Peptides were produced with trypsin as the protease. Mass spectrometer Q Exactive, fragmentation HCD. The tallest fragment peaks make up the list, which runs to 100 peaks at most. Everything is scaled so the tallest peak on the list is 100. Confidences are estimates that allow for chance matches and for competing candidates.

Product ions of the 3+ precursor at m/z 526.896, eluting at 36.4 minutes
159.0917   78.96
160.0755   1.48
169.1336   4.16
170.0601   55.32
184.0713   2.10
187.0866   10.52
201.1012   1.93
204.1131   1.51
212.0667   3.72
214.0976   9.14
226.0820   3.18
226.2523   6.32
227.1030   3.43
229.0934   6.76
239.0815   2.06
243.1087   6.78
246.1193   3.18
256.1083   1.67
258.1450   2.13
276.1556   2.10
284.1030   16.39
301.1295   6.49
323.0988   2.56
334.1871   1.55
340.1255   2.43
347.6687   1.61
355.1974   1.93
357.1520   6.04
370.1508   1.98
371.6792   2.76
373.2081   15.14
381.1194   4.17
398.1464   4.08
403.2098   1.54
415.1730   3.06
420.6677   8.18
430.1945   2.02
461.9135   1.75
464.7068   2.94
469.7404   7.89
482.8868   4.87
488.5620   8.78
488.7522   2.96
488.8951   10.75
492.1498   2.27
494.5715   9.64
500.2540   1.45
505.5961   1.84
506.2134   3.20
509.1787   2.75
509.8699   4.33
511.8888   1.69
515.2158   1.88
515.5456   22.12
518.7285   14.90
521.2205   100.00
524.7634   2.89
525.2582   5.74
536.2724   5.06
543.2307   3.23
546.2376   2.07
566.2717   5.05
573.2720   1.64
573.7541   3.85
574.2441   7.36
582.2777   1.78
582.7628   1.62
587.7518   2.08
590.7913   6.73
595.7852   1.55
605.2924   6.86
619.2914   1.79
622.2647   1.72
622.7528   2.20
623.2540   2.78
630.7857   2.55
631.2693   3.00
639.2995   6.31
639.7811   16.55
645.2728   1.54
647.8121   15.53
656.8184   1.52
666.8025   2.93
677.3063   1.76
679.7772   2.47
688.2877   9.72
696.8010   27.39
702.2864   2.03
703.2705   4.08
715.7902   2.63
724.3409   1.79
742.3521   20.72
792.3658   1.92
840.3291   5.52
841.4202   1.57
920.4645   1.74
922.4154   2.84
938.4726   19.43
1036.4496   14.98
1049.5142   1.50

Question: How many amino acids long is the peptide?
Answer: Length: 12 residues.

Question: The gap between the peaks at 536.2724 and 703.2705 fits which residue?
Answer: Between the peaks lies a gap of 166.9981, matching serine (S) with phosphorylation, for which the residue mass is 166.9984.

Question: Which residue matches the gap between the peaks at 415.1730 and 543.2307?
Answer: The two peaks differ by 128.0577; this matches glutamine (Q), residue mass 128.0586.

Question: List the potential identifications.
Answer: WNNQPVHS(ph)YPEK (99%)

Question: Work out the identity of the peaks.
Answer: Imm-W 159.0917; PE internal 227.1030; NN internal 229.0934; NQ internal 243.1087; y(2)-H2O 258.1450; y(2) 276.1556; b(2)-NH3 284.1030; b(2) 301.1295; PVH internal 334.1871; y(3)-H2O 355.1974; NNQ internal 357.1520; y(6)-H3PO4++ 371.6792; y(3) 373.2081; b(3)-NH3 398.1464; b(3) 415.1730; y(6)++ 420.6677; b(7)-NH3++ 430.1945; y(8)-H3PO4++ 469.7404; y(8)++ 518.7285; precursor-NH3+++ 521.2205; y(4) 536.2724; b(4) 543.2307; y(9)-H2O++ 573.7541; y(9)-NH3++ 574.2441; y(9)++ 582.7628; y(10)-H3PO4++ 590.7913; y(5)-H3PO4 605.2924; b(5)-NH3 623.2540; y(10)-NH3++ 631.2693; y(10)++ 639.7811; y(11)-H3PO4++ 647.8121; y(11)-NH3++ 688.2877; y(11)++ 696.8010; y(5) 703.2705; y(6)-H3PO4 742.3521; y(6) 840.3291; y(7)-H3PO4 841.4202; y(8)-H3PO4 938.4726; y(8) 1036.4496

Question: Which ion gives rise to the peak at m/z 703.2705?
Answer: For m/z 703.2705, the assignment is y(5): the last 5 residues (SYPEK), charge 1+.